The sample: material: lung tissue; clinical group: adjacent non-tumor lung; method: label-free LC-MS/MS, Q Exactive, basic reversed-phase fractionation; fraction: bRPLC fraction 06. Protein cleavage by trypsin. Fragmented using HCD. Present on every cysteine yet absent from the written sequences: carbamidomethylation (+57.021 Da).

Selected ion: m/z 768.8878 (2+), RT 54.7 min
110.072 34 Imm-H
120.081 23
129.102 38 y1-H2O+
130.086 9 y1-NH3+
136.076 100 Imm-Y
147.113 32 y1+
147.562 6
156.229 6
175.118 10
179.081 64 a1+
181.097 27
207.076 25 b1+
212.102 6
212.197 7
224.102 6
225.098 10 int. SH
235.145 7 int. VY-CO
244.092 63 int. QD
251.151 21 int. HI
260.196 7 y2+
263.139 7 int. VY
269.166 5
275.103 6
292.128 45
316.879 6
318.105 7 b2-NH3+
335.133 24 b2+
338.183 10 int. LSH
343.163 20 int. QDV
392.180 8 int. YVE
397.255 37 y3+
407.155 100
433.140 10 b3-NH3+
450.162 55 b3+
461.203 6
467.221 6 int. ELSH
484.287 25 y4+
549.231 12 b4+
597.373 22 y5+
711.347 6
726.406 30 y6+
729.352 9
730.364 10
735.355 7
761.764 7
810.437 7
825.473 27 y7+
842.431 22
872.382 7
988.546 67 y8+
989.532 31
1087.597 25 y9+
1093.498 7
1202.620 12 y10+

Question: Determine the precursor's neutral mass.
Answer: Evaluating 2 × (m/z − 1.00728) gives 1535.761 Da.

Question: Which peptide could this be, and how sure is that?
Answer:
1. (+43.01)-YQDVYVELSHIK | 0.99